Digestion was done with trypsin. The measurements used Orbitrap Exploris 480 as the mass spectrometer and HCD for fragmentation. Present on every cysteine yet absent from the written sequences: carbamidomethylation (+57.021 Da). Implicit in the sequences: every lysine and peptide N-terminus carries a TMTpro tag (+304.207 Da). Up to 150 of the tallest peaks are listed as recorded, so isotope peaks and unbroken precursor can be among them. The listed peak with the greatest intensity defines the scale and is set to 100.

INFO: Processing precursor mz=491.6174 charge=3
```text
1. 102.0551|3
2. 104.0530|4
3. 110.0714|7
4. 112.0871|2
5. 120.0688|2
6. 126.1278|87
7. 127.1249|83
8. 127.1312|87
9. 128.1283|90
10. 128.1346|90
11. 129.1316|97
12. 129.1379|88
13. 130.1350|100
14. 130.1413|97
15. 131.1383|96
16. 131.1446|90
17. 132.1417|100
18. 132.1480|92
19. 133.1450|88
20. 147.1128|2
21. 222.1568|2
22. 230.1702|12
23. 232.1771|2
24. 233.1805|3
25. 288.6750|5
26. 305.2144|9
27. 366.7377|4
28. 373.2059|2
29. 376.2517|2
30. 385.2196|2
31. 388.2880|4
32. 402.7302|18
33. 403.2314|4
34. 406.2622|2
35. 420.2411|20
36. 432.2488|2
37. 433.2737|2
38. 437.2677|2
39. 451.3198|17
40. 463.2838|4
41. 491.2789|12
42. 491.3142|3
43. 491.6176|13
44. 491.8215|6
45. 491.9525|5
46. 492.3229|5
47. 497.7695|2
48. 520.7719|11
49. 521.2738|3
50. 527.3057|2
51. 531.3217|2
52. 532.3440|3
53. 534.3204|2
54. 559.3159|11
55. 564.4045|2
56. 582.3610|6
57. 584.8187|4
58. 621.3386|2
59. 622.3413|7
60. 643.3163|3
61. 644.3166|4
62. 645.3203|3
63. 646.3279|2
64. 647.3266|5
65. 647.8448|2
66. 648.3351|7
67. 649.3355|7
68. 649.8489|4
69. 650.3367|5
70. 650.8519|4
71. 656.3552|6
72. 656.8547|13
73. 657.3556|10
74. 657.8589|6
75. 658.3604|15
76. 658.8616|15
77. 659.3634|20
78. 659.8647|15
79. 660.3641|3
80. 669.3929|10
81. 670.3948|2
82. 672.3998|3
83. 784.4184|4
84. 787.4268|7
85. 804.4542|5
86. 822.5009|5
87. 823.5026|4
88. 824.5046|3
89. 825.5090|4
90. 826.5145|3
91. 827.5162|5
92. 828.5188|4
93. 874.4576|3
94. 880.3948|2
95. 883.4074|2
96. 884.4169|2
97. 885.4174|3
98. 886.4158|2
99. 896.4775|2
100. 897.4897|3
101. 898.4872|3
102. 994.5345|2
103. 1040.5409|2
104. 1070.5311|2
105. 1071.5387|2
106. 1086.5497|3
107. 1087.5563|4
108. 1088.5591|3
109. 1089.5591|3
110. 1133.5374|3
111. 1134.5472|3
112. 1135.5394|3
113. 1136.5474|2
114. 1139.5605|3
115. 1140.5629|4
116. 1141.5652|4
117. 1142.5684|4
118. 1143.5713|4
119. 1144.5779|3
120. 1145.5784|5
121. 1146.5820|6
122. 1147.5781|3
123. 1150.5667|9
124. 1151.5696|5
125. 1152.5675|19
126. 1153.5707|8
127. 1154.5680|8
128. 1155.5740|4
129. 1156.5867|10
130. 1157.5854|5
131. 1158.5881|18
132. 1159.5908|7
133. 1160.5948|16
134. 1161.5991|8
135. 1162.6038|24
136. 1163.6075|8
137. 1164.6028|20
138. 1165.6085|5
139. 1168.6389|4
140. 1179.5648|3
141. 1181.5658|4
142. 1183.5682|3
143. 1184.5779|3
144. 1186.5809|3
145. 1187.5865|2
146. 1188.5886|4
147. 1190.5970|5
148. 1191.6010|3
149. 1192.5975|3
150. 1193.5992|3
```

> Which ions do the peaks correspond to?
ion	m/z
y1	451.3198
y2	582.3610
y3	669.3929
y4	784.4184
y6^2	527.3057
b1	420.2411
b2^2	288.6750
b4	804.4542
b4^2	402.7302
b2-NH3	559.3159
b3-NH3	672.3998
b4-NH3	787.4268
b5-NH3	874.4576
precursor^3	491.6176
RLD internal	385.2196
imm M	104.0530
imm R-NH3	112.0871
whole tag	305.2144
reporter	126.1278
reporter	127.1249
reporter	127.1312
reporter	128.1283
reporter	128.1346
reporter	129.1316
reporter	129.1379
reporter	130.1350
reporter	130.1413
reporter	131.1383
reporter	131.1446
reporter	132.1417
reporter	132.1480
reporter	133.1450
b4^2 M+1	403.2314
precursor^3 M+1	491.9525
y3 M+1	670.3948

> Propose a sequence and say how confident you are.
- DRLDSMK: 99%

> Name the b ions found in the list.
b1, b2 and b4.

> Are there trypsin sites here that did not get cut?
Uncut after R2; total 1.